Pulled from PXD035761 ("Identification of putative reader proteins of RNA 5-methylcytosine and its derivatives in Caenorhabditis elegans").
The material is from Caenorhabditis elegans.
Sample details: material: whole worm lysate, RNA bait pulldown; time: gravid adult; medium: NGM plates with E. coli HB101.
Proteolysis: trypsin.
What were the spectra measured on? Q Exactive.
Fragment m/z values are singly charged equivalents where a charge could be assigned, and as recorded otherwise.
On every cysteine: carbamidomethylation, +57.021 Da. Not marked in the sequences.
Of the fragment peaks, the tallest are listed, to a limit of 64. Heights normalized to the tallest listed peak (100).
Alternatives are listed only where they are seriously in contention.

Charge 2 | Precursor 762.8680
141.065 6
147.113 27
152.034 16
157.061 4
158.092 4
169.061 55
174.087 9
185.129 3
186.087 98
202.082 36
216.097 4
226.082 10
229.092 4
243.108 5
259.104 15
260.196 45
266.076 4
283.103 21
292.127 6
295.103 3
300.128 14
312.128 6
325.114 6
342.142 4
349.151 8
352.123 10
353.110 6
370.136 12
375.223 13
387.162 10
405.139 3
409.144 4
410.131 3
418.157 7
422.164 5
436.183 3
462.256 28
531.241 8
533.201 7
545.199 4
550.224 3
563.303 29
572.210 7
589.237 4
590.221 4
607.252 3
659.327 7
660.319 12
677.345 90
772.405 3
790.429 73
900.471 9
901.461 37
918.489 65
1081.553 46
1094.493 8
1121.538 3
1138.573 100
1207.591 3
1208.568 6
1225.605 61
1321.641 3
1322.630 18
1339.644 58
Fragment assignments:
y1 +K 147.113
y2 +L 260.196
y3 +D 375.223
y4 +S 462.256
y5 +T 563.303
y6 +N 677.345
y7 +I 790.429
y8 +Q 918.489
y9 +Y 1081.553
y10 +G 1138.573
y11 +S 1225.605
y12 +N 1339.644
b2 +GQ 186.087
b3 +N 300.128
b4 +S 387.162
b6 +GY 607.252
y6-NH3 660.319
y8-H2O 900.471
y8-NH3 901.461
y10-NH3 1121.538
y11-H2O 1207.591
y11-NH3 1208.568
y12-H2O 1321.641
y12-NH3 1322.630
b2-NH3 169.061
b3-NH3 283.103
b4-NH3 370.136
b6-H2O 589.237
b6-NH3 590.221
a2 158.092
internal NS-CO 174.087
internal NS 202.082
internal NT 216.097
internal QN 243.108
internal NSG 259.104
internal YQ 292.127
internal GYQ 349.151
internal NTSD 418.157
internal NSGY 422.164
internal SGYQ 436.183
Ranking:
1. GQNSGYQINTSDLK: 0.99
PTMs: none
Monoisotopic mass: 1523.7216 Da
Precursor mass error: -0.1 ppm
Intensity explained: 88%
Cleavages seen: 12 of 13
From protein: Cytosolic carboxypeptidase 1 (ccpp-1, O76373)
Protein positions: 986-999
Taxon: Caenorhabditis elegans
Residues the ladder does not order: G1-Q2